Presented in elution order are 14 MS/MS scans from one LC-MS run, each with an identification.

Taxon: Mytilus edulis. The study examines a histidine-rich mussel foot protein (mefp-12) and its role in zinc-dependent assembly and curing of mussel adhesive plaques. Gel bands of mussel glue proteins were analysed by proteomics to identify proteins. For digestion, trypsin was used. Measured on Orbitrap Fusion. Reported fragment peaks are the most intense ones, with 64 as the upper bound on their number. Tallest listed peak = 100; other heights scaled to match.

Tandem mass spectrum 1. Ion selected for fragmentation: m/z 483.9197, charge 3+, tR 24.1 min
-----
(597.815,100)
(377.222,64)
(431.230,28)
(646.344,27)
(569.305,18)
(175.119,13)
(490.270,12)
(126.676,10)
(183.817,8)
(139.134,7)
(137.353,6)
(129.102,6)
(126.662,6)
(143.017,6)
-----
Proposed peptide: ASPGASPEPRPVER - 0.90
Formula: C61H100N20O21
Monoisotopic mass: 1448.7372 Da
Matched intensity: 84%
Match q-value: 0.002
Residues the ladder does not order: A1-S2, A5-S6, P7-E8, P9-E13
What each peak is: 175.12 (y1) | 377.22 (y6²⁺) | 490.27 (y8²⁺) | 569.31 (y10²⁺) | 597.82 (y11²⁺) | 646.34 (y12²⁺) | 431.23 (y12³⁺)

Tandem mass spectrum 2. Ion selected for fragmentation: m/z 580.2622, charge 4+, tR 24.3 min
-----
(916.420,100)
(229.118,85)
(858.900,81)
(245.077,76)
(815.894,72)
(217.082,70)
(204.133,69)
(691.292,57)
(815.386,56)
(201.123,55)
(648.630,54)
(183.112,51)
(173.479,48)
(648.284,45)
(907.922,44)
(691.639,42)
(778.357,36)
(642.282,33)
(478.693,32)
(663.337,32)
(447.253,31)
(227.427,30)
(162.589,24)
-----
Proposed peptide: LDEEDSSEQLKEHDTDKDGK - 0.90
Formula: C93H148N26O43
Monoisotopic mass: 2317.0194 Da
Matched intensity: 66%
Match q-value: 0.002
From protein: EF-hand domain-containing protein (MEDL_62387, A0A8S3VAT8)
Position in protein: 131-150
Residues the ladder does not order: L1-D2, S7-H13, T15-D16, K17-D18, G19-K20
What each peak is: 204.13 (y2) | 447.25 (y4) | 663.34 (y6) | 778.36 (y7) | 815.39 (y14²⁺) | 858.90 (y15²⁺) | 916.42 (y16²⁺) | 229.12 (b2) | 907.92 (y16-NH3²⁺) | 201.12 (a2) | 217.08 (internal SE) | 245.08 (internal DE) | 815.89 (y14²⁺+i)

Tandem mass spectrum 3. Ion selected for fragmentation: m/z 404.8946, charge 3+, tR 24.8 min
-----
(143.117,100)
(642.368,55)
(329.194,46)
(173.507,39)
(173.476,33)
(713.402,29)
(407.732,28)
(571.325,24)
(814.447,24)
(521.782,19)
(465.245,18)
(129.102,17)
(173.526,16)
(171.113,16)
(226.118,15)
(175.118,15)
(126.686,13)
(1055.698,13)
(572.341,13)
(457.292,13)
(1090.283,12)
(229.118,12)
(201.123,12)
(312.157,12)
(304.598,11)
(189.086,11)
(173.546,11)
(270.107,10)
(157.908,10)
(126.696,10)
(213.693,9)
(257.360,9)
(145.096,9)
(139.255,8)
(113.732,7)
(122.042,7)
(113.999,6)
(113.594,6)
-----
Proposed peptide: AVLDTAANKPGR - 0.99
Formula: C51H89N17O17
Monoisotopic mass: 1211.6622 Da
Matched intensity: 57%
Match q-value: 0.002
Residues the ladder does not order: A1-V2, P10-G11
What each peak is: 175.12 (y1) | 329.19 (y3) | 457.29 (y4) | 571.33 (y5) | 642.37 (y6) | 713.40 (y7) | 814.45 (y8) | 407.73 (y8²⁺) | 465.25 (y9²⁺) | 521.78 (y10²⁺) | 171.11 (b2) | 143.12 (a2) | 201.12 (internal LD-CO) | 229.12 (internal LD)

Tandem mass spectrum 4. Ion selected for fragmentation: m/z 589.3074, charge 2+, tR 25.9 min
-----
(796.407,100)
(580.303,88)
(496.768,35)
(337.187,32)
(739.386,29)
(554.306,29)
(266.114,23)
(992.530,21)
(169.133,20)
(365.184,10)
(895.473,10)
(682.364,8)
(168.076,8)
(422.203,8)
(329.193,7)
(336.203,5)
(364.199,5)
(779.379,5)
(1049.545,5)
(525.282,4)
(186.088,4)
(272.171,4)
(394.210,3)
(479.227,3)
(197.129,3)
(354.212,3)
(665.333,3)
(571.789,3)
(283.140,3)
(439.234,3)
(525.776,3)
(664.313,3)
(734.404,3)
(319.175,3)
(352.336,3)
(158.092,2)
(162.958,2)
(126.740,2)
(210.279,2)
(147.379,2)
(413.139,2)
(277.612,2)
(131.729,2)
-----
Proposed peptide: QGPVGGQGPAGPR - 0.99
Formula: C49H80N18O16
Monoisotopic mass: 1176.6000 Da
Matched intensity: 85%
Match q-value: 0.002
Residues the ladder does not order: G8-A10, P12-R13
What each peak is: 272.17 (y2) | 329.19 (y3) | 554.31 (y6) | 682.36 (y7) | 739.39 (y8) | 796.41 (y9) | 895.47 (y10) | 992.53 (y11) | 496.77 (y11²⁺) | 1049.55 (y12) | 525.28 (y12²⁺) | 186.09 (b2) | 283.14 (b3) | 439.23 (b5) | 665.33 (y7-NH3) | 779.38 (y9-NH3) | 168.08 (b2-H2O) | 266.11 (b3-NH3) | 364.20 (b4-H2O) | 365.18 (b4-NH3) | 422.20 (b5-NH3) | 479.23 (b6-NH3) | 158.09 (a2) | 580.30 (precursor-H2O²⁺) | 169.13 (internal PV-CO) | 197.13 (internal PV)

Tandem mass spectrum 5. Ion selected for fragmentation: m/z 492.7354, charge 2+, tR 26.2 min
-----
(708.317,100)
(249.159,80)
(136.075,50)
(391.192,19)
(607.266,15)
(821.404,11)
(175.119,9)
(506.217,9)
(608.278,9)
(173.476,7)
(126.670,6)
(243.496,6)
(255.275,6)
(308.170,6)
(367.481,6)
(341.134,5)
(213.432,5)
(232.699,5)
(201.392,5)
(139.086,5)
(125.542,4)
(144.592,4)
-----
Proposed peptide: YITTDTDR - 0.99
Formula: C41H65N11O17
Monoisotopic mass: 983.4560 Da
Matched intensity: 79%
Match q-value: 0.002
From protein: Reticulocalbin-3 (MEDL_57791, A0A8S3UI40)
Position in protein: 85-92
Residues the ladder does not order: T6-D7
What each peak is: 175.12 (y1) | 391.19 (y3) | 506.22 (y4) | 607.27 (y5) | 708.32 (y6) | 821.40 (y7) | 249.16 (a2) | 136.08 (imm. Y)

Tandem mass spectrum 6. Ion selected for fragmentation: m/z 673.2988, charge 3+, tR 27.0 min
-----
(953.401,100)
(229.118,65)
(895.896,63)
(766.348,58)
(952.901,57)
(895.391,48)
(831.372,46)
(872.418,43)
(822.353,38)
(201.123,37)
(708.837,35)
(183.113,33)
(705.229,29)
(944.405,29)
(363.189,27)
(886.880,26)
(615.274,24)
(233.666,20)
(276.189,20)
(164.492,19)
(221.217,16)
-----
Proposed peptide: LDEEDSSEQLKEHDTDK - 0.90
Formula: C81H128N22O38
Monoisotopic mass: 2016.8760 Da
Matched intensity: 74%
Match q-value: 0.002
From protein: EF-hand domain-containing protein (MEDL_62387, A0A8S3VAT8)
Position in protein: 131-147
Residues the ladder does not order: S6-L10, K11-E12, H13-D14, T15-K17
What each peak is: 363.19 (y3) | 615.27 (y5) | 872.42 (y7) | 708.84 (y12²⁺) | 766.35 (y13²⁺) | 895.39 (y15²⁺) | 952.90 (y16²⁺) | 229.12 (b2) | 822.35 (y14-NH3²⁺) | 886.88 (y15-NH3²⁺) | 201.12 (a2) | 895.90 (y15²⁺+i) | 953.40 (y16²⁺+i)

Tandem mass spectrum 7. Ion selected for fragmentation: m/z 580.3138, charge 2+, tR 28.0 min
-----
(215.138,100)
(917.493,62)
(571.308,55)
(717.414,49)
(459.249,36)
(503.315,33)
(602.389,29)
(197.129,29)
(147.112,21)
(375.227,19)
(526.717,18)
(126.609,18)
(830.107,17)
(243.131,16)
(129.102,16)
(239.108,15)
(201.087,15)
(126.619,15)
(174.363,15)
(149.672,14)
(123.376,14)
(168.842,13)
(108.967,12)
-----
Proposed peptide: EIAEDVKVEK - 0.99
Formula: C50H86N12O19
Monoisotopic mass: 1158.6132 Da
Matched intensity: 71%
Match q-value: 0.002
From protein: GLG1 (MEDL_68491, A0A8S3VGQ8)
Position in protein: 469-478
Residues the ladder does not order: E1-I2, A3-E4, V8-E9
What each peak is: 147.11 (y1) | 375.23 (y3) | 503.32 (y4) | 602.39 (y5) | 717.41 (y6) | 917.49 (y8) | 459.25 (y8²⁺) | 243.13 (b2) | 129.10 (y1-H2O) | 215.14 (a2) | 571.31 (precursor-H2O²⁺) | 201.09 (internal AE)

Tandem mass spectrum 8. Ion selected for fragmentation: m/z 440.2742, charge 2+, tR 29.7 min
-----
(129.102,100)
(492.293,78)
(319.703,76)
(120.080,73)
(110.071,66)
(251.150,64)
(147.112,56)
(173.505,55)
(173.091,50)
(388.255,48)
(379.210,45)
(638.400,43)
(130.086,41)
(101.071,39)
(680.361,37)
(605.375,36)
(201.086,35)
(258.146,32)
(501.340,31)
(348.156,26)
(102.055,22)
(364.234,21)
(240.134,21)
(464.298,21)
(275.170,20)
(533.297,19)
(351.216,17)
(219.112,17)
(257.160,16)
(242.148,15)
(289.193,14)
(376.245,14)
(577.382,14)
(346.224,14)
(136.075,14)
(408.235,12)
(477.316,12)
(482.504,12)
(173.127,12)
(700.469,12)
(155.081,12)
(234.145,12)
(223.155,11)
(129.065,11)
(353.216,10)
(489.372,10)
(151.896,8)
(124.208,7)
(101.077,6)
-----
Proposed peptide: GAIHLLQK - 0.99
Formula: C40H70N12O10
Monoisotopic mass: 878.5338 Da
Matched intensity: 64%
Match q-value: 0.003
Residues the ladder does not order: G1-A2
What each peak is: 147.11 (y1) | 275.17 (y2) | 388.26 (y3) | 501.34 (y4) | 638.40 (y5) | 319.70 (y5²⁺) | 376.25 (y6²⁺) | 129.07 (b2) | 242.15 (b3) | 379.21 (b4) | 492.29 (b5) | 605.38 (b6) | 129.10 (y1-H2O) | 130.09 (y1-NH3) | 257.16 (y2-H2O) | 258.15 (y2-NH3) | 101.07 (a2) | 351.22 (a4) | 464.30 (a5) | 577.38 (a6) | 223.16 (internal IH-CO) | 251.15 (internal IH) | 364.23 (internal IHL) | 477.32 (internal IHLL) | 110.07 (imm. H)

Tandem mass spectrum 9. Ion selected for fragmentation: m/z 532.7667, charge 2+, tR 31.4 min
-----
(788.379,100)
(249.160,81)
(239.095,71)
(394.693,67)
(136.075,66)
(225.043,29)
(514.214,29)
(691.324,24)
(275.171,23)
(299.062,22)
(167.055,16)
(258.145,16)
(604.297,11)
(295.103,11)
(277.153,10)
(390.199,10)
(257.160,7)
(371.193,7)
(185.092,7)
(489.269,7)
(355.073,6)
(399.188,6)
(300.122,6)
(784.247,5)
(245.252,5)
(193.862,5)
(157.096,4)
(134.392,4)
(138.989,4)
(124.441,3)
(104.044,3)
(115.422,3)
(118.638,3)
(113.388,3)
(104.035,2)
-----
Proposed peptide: LYPSDVDQK - 0.99
Formula: C47H73N11O17
Monoisotopic mass: 1063.5186 Da
Matched intensity: 70%
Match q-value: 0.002
Residues the ladder does not order: L1-Y2, Q8-K9
What each peak is: 275.17 (y2) | 390.20 (y3) | 489.27 (y4) | 604.30 (y5) | 691.32 (y6) | 788.38 (y7) | 394.69 (y7²⁺) | 277.15 (b2) | 257.16 (y2-H2O) | 258.15 (y2-NH3) | 249.16 (a2) | 157.10 (internal PS-CO) | 185.09 (internal PS) | 300.12 (internal PSD) | 399.19 (internal PSDV) | 514.21 (internal PSDVD) | 136.08 (imm. Y)

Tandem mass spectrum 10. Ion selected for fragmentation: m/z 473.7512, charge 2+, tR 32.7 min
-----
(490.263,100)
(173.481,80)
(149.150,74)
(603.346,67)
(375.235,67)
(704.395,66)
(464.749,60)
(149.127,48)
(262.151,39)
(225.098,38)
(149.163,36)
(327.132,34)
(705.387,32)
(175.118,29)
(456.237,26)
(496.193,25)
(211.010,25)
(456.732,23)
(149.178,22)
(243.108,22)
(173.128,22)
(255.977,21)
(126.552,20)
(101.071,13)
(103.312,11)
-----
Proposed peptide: QNTLDLSR - 0.99
Formula: C38H67N13O15
Monoisotopic mass: 945.4880 Da
Matched intensity: 53%
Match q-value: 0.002
From protein: TLN (MEDL_3174, A0A8S3Q0V7)
Position in protein: 493-500
Residues the ladder does not order: Q1-N2
What each peak is: 175.12 (y1) | 262.15 (y2) | 375.24 (y3) | 490.26 (y4) | 603.35 (y5) | 704.40 (y6) | 243.11 (b2) | 225.10 (b2-H2O) | 327.13 (b3-NH3) | 101.07 (a1) | 464.75 (precursor-H2O²⁺)

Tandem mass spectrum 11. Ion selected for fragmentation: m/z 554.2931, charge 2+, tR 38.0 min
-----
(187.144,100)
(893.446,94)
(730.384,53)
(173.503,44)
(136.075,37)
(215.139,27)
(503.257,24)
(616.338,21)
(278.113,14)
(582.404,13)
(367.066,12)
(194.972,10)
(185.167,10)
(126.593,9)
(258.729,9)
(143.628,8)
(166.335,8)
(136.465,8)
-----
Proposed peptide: TLYNLQAER - 0.99
Formula: C48H78N14O16
Monoisotopic mass: 1106.5720 Da
Matched intensity: 74%
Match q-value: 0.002
From protein: UDP-N-acetylglucosamine diphosphorylase (MEDL_1490, A0A8S3PWD8)
Position in protein: 47-55
Residues the ladder does not order: T1-L2, Q6-R9
What each peak is: 503.26 (y4) | 616.34 (y5) | 730.38 (y6) | 893.45 (y7) | 215.14 (b2) | 187.14 (a2) | 278.11 (internal YN) | 136.08 (imm. Y)

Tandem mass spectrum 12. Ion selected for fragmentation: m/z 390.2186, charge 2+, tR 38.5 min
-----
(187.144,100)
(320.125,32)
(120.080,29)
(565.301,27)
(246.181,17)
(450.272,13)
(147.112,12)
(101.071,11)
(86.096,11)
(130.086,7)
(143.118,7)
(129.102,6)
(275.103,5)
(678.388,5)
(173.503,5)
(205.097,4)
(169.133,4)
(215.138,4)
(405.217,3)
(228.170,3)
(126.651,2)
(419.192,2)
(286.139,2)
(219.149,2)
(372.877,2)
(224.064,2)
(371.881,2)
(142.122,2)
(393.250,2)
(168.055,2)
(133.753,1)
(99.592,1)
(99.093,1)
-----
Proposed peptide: TLDGFVK - 0.99
Formula: C36H58N8O11
Monoisotopic mass: 778.4225 Da
Matched intensity: 84%
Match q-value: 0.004
From protein: Protein disulfide-isomerase (MEDL_49254, A0A8S3TYR7)
Position in protein: 457-463
Residues the ladder does not order: none
What each peak is: 147.11 (y1) | 246.18 (y2) | 393.25 (y3) | 450.27 (y4) | 565.30 (y5) | 678.39 (y6) | 215.14 (b2) | 129.10 (y1-H2O) | 130.09 (y1-NH3) | 228.17 (y2-H2O) | 187.14 (a2) | 205.10 (internal GF) | 286.14 (internal LDG) | 320.13 (internal DGF) | 419.19 (internal DGFV) | 86.10 (imm. L/I) | 120.08 (imm. F)

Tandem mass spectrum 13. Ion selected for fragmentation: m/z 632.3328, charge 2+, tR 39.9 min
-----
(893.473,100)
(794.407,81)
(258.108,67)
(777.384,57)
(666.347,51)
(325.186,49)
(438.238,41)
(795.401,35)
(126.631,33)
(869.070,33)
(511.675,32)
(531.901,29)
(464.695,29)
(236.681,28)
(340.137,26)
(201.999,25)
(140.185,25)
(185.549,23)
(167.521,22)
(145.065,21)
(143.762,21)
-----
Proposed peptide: EGALVQEVYQK - 0.99
Formula: C56H90N14O19
Monoisotopic mass: 1262.6507 Da
Matched intensity: 48%
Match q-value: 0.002
Residues the ladder does not order: E1-A3, E7-V8, Y9-K11
What each peak is: 438.24 (y3) | 666.35 (y5) | 794.41 (y6) | 893.47 (y7) | 258.11 (b3) | 777.38 (y6-NH3)

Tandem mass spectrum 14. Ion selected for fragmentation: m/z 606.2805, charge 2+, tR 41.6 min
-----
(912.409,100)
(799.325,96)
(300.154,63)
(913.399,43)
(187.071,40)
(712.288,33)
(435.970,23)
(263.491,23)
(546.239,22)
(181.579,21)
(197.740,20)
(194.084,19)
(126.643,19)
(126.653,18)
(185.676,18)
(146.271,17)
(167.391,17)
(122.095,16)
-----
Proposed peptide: DAILSSDDYGR - 0.90
Formula: C50H78N14O21
Monoisotopic mass: 1210.5466 Da
Matched intensity: 55%
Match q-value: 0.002
From protein: SPTA (MEDL_68691, A0A8S3VPY6)
Position in protein: 309-319
Residues the ladder does not order: D1-A2, S6-R11
What each peak is: 712.29 (y6) | 799.33 (y7) | 912.41 (y8) | 187.07 (b2) | 300.15 (b3)